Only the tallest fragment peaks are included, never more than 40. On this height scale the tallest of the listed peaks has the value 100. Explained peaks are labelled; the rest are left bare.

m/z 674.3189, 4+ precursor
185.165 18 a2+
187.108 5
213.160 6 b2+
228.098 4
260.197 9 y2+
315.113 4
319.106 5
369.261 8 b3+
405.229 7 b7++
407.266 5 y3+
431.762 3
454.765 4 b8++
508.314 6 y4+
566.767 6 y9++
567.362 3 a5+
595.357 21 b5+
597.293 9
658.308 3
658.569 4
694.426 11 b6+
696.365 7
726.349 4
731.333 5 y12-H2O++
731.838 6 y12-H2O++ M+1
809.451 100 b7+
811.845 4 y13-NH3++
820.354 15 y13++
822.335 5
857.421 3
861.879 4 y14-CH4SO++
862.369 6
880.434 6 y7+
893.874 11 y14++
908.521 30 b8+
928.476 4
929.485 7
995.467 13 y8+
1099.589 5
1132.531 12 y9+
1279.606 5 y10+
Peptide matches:
1) LVRPEVDVM(+15.99)C(+57.02)T(+27.99)AFHDNEETFLK 0.85
Elemental formula: C117H180N30O39S2
Share of listed intensity explained: 80%
Cleavages seen: 14 of 21

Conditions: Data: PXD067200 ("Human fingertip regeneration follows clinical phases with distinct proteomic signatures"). The sample was taken from Homo sapiens. Conditions of this sample: material: wound fluid; clinical group: fingertip amputation wound; treatment: silicone finger cap. Protein cleavage by trypsin. Note that the instrument was Q Exactive HF.